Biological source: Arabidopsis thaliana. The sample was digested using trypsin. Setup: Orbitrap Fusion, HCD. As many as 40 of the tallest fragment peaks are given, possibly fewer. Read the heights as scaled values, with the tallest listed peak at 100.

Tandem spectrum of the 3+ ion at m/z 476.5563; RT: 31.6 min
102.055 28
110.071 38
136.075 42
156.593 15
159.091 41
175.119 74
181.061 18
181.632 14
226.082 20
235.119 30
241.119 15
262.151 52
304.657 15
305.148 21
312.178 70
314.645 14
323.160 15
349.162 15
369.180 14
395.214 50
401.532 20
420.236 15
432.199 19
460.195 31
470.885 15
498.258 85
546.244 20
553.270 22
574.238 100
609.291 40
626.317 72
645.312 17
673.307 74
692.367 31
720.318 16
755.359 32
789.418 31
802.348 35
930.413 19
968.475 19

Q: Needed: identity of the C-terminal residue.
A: It is arginine (R).

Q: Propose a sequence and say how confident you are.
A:
* [Gln->pyro-Glu]-QNPHNVEQWHR, probability 99%

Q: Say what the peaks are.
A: immonium E 102.055; immonium H 110.071; y2++ 156.593; immonium W 159.091; y1 175.119; b2 226.082; internal PH 235.119; y3-NH3++ 241.119; y4-NH3++ 305.148; y2 312.178; internal NPH 349.162; y5-H2O++ 369.180; y9+++ 401.532; a4 432.199; b4 460.195; precursor-NH3+++ 470.885; y3 498.258; a5 546.244; y8++ 553.270; b5 574.238; y4-NH3 609.291; y4 626.317; a6 645.312; b6 673.307; y5 755.359; b7 802.348; b8 930.413; y7 968.475